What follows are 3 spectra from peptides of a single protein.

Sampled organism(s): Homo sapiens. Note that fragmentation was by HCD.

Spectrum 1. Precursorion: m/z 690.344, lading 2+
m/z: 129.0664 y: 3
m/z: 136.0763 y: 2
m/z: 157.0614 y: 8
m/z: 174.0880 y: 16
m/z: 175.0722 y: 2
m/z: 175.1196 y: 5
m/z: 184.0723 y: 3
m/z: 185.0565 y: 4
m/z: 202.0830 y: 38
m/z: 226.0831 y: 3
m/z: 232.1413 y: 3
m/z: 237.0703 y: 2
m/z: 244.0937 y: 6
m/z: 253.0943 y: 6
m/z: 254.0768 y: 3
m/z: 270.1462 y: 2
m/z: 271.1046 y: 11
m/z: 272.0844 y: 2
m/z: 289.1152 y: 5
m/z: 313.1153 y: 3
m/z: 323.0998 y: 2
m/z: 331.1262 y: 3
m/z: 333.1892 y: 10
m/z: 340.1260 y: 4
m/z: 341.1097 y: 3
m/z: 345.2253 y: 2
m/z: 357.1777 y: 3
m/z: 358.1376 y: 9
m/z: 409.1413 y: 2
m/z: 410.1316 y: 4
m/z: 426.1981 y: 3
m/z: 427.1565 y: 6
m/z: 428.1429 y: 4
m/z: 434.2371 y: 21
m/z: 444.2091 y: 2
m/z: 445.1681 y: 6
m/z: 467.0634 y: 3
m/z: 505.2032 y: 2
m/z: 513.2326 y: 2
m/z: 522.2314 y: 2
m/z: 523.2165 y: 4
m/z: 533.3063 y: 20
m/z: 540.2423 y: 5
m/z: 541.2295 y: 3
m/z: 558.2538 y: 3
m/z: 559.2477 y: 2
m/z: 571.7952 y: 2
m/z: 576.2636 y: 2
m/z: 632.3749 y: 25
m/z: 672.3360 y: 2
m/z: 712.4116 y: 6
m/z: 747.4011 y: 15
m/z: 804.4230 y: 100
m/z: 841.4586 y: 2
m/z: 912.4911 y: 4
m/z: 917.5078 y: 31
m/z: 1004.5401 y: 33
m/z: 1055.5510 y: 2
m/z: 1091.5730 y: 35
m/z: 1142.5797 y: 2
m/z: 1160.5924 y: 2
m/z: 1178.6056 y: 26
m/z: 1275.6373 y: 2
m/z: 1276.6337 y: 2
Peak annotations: 157.06 -> int. SS-H2O | 174.09 -> a2 | 175.07 -> int. SS | 175.12 -> y1 | 184.07 -> b2-H2O | 185.06 -> b2-NH3 | 202.08 -> b2 | 271.10 -> b3-H2O | 289.12 -> b3 | 333.19 -> y3 | 358.14 -> b4-H2O | 434.24 -> y4 | 445.17 -> b5-H2O | 533.31 -> y5 | 558.25 -> b6-H2O | 576.26 -> b6 | 632.37 -> y6 | 747.40 -> y7 | 804.42 -> y8 | 917.51 -> y9 | 1004.54 -> y10 | 1091.57 -> y11 | 1160.59 -> y12-H2O | 1178.61 -> y12
Proposed peptide: NSSSSLGDVVTGTR
Probability correct: 99%
Other candidates: none

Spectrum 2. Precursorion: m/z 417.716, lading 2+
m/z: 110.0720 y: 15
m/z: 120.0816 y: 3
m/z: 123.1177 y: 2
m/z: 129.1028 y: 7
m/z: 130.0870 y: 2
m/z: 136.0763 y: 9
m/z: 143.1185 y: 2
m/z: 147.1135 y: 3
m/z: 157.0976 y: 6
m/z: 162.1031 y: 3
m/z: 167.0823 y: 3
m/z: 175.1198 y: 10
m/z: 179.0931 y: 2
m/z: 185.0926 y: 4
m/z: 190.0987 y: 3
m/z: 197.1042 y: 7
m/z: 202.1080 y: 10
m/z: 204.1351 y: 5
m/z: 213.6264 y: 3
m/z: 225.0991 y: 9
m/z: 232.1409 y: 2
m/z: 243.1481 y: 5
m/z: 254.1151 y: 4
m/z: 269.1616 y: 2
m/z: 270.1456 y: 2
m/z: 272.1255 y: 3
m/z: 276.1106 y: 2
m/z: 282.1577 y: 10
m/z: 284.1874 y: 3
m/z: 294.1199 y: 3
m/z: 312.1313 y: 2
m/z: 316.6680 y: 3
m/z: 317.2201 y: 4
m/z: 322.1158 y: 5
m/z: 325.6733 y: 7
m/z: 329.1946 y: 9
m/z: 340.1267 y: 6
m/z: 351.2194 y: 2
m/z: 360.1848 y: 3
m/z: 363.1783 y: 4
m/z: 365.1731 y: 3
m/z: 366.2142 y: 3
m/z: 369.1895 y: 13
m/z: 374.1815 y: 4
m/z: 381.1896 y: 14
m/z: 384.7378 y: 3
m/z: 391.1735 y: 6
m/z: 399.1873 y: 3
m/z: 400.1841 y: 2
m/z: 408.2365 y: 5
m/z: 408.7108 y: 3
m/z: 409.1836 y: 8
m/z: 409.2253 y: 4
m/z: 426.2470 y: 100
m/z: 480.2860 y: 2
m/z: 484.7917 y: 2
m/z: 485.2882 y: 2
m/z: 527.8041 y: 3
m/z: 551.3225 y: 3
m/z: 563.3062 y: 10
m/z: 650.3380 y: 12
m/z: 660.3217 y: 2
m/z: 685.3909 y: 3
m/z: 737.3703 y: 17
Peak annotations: 110.07 -> imm(H) | 157.10 -> a2 | 167.08 -> b2-H2O | 175.12 -> y1 | 185.09 -> b2 | 197.10 -> int. SH-CO | 213.63 -> y4 2+ | 225.10 -> int. SH | 232.14 -> y2 | 254.12 -> b3-H2O | 272.13 -> b3 | 282.16 -> y5 2+ | 294.12 -> int. SSH-H2O | 312.13 -> int. SSH | 316.67 -> y6-H2O 2+ | 325.67 -> y6 2+ | 329.19 -> y3 | 360.18 -> y7-H2O 2+ | 369.19 -> y7 2+ | 381.19 -> a4 | 391.17 -> b4-H2O | 408.24 -> y4-H2O | 408.71 -> p-H2O 2+ | 409.18 -> b4 | 409.23 -> y4-NH3 | 426.25 -> y4 | 563.31 -> y5 | 650.34 -> y6 | 737.37 -> y7
Proposed peptide: PSSHPPGR
Probability correct: 99%
Other candidates: none

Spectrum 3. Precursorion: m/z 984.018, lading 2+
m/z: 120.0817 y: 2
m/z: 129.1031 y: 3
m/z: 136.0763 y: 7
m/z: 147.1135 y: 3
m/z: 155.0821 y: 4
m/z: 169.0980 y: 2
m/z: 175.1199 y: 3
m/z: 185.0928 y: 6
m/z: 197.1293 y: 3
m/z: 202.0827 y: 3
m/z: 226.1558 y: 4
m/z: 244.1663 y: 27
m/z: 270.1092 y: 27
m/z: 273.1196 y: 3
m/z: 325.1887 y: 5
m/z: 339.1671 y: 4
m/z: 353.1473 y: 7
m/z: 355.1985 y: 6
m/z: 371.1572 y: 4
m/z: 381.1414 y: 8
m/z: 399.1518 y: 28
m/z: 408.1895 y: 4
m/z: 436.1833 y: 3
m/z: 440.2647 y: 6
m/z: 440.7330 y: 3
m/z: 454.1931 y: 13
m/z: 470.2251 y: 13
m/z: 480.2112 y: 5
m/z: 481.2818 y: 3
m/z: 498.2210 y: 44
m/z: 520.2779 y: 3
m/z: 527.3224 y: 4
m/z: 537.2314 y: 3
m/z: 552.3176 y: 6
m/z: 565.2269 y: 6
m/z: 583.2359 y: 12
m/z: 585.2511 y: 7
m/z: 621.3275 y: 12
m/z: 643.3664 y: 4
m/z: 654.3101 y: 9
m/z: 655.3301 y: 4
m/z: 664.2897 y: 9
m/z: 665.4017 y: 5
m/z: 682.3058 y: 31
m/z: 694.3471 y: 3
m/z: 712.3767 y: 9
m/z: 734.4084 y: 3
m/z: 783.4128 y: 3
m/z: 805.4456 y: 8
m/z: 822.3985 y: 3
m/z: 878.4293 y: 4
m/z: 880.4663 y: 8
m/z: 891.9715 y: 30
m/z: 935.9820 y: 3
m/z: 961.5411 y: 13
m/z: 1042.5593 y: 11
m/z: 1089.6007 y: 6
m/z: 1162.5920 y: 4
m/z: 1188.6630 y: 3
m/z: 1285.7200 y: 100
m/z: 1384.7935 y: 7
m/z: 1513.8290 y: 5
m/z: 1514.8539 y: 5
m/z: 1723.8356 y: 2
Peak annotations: 120.08 -> imm(F) | 129.10 -> y1-H2O | 147.11 -> y1 | 155.08 -> int. PG | 185.09 -> b2 | 197.13 -> int. VP | 226.16 -> y2-H2O | 244.17 -> y2 | 270.11 -> int. PGD | 325.19 -> int. PVQ | 339.17 -> b4 | 355.20 -> y3-H2O | 399.15 -> int. PGDE | 436.18 -> b5-H2O | 454.19 -> b5 | 481.28 -> int. PVQGV | 498.22 -> int. PGDEV | 520.28 -> y4 | 552.32 -> int. PVQGVA | 565.23 -> b6-H2O | 583.24 -> b6 | 621.33 -> y5 | 643.37 -> y12 2+ | 654.31 -> a7 | 664.29 -> b7-H2O | 682.31 -> b7 | 734.41 -> y6 | 805.45 -> y7 | 878.43 -> b9 | 891.97 -> y17 2+ | 961.54 -> y9 | 1089.60 -> y10 | 1162.59 -> b12 | 1188.66 -> y11 | 1285.72 -> y12 | 1384.79 -> y13 | 1513.83 -> y14 | 1723.84 -> b17
Proposed peptide: PSPGDEVPVQGVAITFEPK
Probability correct: 99%
Other candidates: none

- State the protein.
  Voltage-dependent L-type calcium channel subunit beta-1 (CACNB1, Q02641).

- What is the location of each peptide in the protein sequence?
  PSPGDEVPVQGVAITFEPK (113-131), NSSSSLGDVVTGTR (189-202), PSSHPPGR (480-487).

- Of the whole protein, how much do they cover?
  Residues covered: 41; residues in the protein: 598; coverage: 7%.